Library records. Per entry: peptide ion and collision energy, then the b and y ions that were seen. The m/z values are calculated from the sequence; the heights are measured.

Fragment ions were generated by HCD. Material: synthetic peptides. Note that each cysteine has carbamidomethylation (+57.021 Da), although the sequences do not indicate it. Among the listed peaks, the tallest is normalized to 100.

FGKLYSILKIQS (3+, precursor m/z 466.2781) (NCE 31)
106.050	25	y1
234.108	23	y2
333.192	16	b3
347.193	22	y3
446.276	34	b4
475.287	57	y4
588.372	100	y5
609.340	18	b5
696.372	64	b6
701.456	11	y6
788.488	10	y7
809.456	22	b7
922.540	8	b8

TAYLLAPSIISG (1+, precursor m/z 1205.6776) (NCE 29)
173.092	2	b2
276.155	3	y3
336.155	23	b3
389.239	2	y4
449.239	30	b4
562.324	28	b5
573.324	100	y6
633.361	42	b6
644.361	26	y7
730.413	3	b7
757.445	2	y8
817.445	6	b8
930.529	6	b9
1043.614	3	b10

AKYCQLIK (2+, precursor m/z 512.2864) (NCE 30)
147.113	28	y1
200.139	27	b2
260.197	10	y2
326.150	2	b5(2+)
363.203	7	b3
373.281	6	y3
382.692	1	b6(2+)
412.720	3	y6(2+)
476.768	31	y7(2+)
501.340	5	y4
523.233	1	b4
651.292	5	b5
661.370	23	y5
764.376	12	b6
824.433	100	y6
877.460	7	b7
952.528	2	y7

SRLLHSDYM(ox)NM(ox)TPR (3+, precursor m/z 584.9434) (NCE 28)
272.172	25	y2
304.187	50	b5(2+)
347.703	25	b6(2+)
373.219	17	y3
405.217	100	b7(2+)
470.309	33	b4
472.702	8	y7(2+)
486.749	25	b8(2+)
520.255	17	y4
560.266	42	b9(2+)
573.731	8	y9(2+)
607.367	42	b5
617.288	17	b10(2+)
634.298	42	y5
642.261	17	y10(2+)
781.333	25	y6
809.426	17	b7
944.396	17	y7
1059.423	8	y8
1146.455	8	y9

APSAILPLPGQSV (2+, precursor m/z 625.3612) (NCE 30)
118.086	8	y1
169.097	4	b2
205.118	42	y2
256.129	10	b3
327.166	17	b4
333.177	4	y3
390.198	2	y4
440.250	39	b5
487.251	100	y5
553.334	41	b6
600.335	4	y6
650.387	17	b7
697.388	19	y7
763.471	47	b8
810.472	14	y8
917.545	5	b10
1045.604	9	b11
1132.636	1	b12

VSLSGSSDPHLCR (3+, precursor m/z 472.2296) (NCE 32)
175.119	8	y1
187.108	22	b2
293.150	20	y4(2+)
335.150	17	y2
341.676	86	y5(2+)
387.224	2	b4
399.190	4	y6(2+)
442.706	7	y7(2+)
448.234	27	y3
486.222	13	y8(2+)
514.733	27	y9(2+)
558.249	57	y10(2+)
585.293	17	y4
614.791	10	y11(2+)
658.307	6	y12(2+)
682.345	100	y5
733.336	2	b8
797.372	8	y6
884.404	9	y7
971.436	5	y8
1028.458	10	y9
1115.490	16	y10